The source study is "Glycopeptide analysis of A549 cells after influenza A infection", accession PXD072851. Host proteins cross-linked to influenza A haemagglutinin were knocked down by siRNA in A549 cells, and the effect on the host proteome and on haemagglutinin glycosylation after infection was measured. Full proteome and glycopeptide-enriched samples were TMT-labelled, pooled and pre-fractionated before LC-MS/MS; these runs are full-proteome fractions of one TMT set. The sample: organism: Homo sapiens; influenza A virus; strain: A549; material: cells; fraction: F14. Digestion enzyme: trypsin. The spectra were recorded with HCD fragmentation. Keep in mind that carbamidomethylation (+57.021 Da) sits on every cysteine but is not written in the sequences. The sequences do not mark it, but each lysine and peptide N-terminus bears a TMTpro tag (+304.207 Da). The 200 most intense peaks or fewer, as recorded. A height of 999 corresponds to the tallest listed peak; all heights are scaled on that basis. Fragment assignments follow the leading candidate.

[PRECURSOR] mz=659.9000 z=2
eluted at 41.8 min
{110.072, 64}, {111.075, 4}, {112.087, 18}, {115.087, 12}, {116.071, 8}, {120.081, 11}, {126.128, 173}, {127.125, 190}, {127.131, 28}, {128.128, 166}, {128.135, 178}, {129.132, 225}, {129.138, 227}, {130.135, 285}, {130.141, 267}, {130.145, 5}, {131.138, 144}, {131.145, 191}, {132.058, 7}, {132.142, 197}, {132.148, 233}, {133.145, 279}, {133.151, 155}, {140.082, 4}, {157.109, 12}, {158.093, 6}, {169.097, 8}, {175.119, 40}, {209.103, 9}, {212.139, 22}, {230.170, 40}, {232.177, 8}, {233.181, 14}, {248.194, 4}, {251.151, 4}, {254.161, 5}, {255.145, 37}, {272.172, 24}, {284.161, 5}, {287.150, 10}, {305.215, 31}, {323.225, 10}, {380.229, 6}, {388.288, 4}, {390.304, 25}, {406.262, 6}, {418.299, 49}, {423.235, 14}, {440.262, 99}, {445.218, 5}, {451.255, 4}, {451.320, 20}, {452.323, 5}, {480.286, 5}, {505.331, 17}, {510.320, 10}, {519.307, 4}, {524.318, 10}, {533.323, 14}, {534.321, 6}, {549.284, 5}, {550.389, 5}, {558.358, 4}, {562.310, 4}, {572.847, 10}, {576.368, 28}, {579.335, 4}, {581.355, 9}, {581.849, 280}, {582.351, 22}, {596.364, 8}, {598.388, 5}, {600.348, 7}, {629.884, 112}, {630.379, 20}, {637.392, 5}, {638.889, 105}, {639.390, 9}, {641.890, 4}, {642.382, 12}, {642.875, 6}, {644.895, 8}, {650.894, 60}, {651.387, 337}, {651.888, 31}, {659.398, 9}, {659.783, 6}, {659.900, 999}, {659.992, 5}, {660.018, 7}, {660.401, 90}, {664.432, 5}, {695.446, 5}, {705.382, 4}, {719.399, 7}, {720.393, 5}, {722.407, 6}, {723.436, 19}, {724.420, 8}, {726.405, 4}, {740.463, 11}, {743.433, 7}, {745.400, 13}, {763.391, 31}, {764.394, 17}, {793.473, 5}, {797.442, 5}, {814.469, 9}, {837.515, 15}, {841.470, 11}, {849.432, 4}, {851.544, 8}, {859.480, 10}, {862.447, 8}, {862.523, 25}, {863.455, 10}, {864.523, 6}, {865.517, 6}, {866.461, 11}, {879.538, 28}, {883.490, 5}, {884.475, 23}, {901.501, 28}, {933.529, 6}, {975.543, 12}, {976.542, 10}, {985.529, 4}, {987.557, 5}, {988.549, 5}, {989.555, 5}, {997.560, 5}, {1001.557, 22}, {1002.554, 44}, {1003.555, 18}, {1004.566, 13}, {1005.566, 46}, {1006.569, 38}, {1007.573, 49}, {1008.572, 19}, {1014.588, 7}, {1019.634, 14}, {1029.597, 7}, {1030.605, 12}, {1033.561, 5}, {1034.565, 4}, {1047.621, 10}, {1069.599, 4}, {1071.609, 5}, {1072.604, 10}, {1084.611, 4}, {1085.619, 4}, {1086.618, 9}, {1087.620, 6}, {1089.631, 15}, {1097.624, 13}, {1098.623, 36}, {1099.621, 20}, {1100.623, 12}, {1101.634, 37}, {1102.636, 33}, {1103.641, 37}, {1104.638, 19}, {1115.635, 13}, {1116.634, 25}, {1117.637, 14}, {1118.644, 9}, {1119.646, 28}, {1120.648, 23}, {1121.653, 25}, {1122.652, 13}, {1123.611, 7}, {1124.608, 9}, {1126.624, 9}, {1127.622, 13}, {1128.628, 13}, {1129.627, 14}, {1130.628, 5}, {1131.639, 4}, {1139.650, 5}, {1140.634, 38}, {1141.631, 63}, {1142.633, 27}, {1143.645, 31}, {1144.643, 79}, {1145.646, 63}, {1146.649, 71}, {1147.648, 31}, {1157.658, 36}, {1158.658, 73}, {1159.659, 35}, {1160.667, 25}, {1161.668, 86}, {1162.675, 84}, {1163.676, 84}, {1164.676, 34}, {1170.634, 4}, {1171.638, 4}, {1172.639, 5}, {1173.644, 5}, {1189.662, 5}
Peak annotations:
| m/z | ion |
|---|---|
| 175.119 | y1 |
| 272.172 | y2 |
| 440.262 | y4 |
| 596.364 | y5 |
| 743.433 | y6 |
| 814.469 | y7 |
| 901.501 | y8 |
| 451.255 | y8²⁺ |
| 418.299 | b1 |
| 505.331 | b2 |
| 576.368 | b3 |
| 723.436 | b4 |
| 879.538 | b5 |
| 1047.621 | b7 |
| 524.318 | b7²⁺ |
| 572.847 | b8²⁺ |
| 157.109 | y1-H2O |
| 158.093 | y1-NH3 |
| 254.161 | y2-H2O |
| 255.145 | y2-NH3 |
| 423.235 | y4-NH3 |
| 579.335 | y5-NH3 |
| 726.405 | y6-NH3 |
| 797.442 | y7-NH3 |
| 883.490 | y8-H2O |
| 884.475 | y8-NH3 |
| 558.358 | b3-H2O |
| 480.286 | b6-NH3²⁺ |
| 1030.605 | b7-NH3 |
| 390.304 | a1 |
| 695.446 | a4 |
| 851.544 | a5 |
| 1019.634 | a7 |
| 650.894 | p-H2O²⁺ |
| 651.387 | p-NH3²⁺ |
| 659.900 | p²⁺ |
| 112.087 | imm(R-NH3) |
| 120.081 | imm(F) |
| 305.215 | intact tag |
| 126.128 | tag reporter |
| 127.125 | tag reporter |
| 127.131 | tag reporter |
| 128.128 | tag reporter |
| 128.135 | tag reporter |
| 129.132 | tag reporter |
| 129.138 | tag reporter |
| 130.135 | tag reporter |
| 130.141 | tag reporter |
| 130.145 | tag reporter |
| 131.138 | tag reporter |
| 131.145 | tag reporter |
| 132.142 | tag reporter |
| 132.148 | tag reporter |
| 133.145 | tag reporter |
| 133.151 | tag reporter |
| 651.888 | p-NH3²⁺ 13C |
| 660.401 | p²⁺ 13C |
Peptide matches: {"LSAFRPAPR": "almost certain"}
Chemical formula: C54[13C]7H100N16[15N]2O14 | Explained intensity: 64% | Bond coverage: 7 of 8 | Protein match: Pyrroline-5-carboxylate reductase 1, mitochondrial (PYCR1, P32322) | Location: 108-116 | Neutral mass: 1317.785 Da | Order taken from the database: P6-A7
Further peaks fit a co-eluting peptide: TQNDVLHAENVK/3 at m/z 659.37, with y1 451.320, b2 534.321, y2 550.389, y3 664.432, b4 763.391, y4 793.473, b6 975.543